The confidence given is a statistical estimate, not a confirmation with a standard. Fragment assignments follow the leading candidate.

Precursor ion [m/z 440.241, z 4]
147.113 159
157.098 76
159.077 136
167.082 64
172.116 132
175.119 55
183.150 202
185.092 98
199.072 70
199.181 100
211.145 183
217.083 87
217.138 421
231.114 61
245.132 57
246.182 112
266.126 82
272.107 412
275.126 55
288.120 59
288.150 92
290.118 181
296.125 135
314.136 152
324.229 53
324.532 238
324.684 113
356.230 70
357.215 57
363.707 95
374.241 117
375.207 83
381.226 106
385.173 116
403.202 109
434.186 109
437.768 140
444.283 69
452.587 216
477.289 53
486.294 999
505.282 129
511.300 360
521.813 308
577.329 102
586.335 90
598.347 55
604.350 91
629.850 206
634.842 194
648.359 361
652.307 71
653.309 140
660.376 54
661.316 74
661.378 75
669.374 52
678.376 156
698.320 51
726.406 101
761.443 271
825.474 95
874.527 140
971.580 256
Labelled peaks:
m/z 147.11: y1 +K
m/z 246.18: y2 +V
m/z 374.24: y3 +Q
m/z 511.30: y4 +H
m/z 648.36: y5 +H
m/z 324.68: y5²⁺
m/z 761.44: y6 +L
m/z 381.23: y6²⁺
m/z 874.53: y7 +L
m/z 437.77: y7²⁺
m/z 971.58: y8 +P
m/z 486.29: y8²⁺
m/z 324.53: y8³⁺
m/z 521.81: y9²⁺ +A
m/z 586.34: y10²⁺ +E
m/z 629.85: y11²⁺ +S
m/z 678.38: y12²⁺ +P
m/z 452.59: y12³⁺
m/z 159.08: b2 +GT
m/z 290.12: b3 +M
m/z 403.20: b4 +I
m/z 356.23: y3-H2O
m/z 357.22: y3-NH3
m/z 577.33: y10-H2O²⁺
m/z 669.37: y12-H2O²⁺
m/z 726.41: y13-NH3²⁺
m/z 272.11: b3-H2O
m/z 698.32: b7-H2O
m/z 375.21: a4
m/z 157.10: int. PS-CO
m/z 167.08: int. PS-H2O
m/z 183.15: int. IP-CO
m/z 185.09: int. PS
m/z 199.07: int. SE-H2O
m/z 211.15: int. IP
m/z 217.08: int. SE
m/z 217.14: int. MI-CO
m/z 245.13: int. MI
m/z 266.13: int. HQ
m/z 275.13: int. HH
m/z 288.12: int. SEA
m/z 296.13: int. PSE-H2O
m/z 314.14: int. PSE
m/z 324.23: int. PLL
m/z 385.17: int. PSEA
m/z 598.35: int. PLLHH
Match: GTMIPSEAPLLHHQVK [99%]
Modified residues: none
Elemental formula: C78H128N22O22S
Explained intensity: 82%
Cleavages seen: 14 of 15
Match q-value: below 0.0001

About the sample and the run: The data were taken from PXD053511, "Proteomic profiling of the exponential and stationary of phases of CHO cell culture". Source organism: Cricetulus griseus. Conditions of this sample: strain: CHO-K1GS (non-antibody producing); material: cell pellet; medium: CD FortiCHO with 4 mM L-glutamine; treatment: cycloheximide before harvest; dose: 100 µg/ml for 5 min; time: 96 h (exponential phase). For digestion, trypsin was used. Instrument: Orbitrap Eclipse (fragmentation by HCD).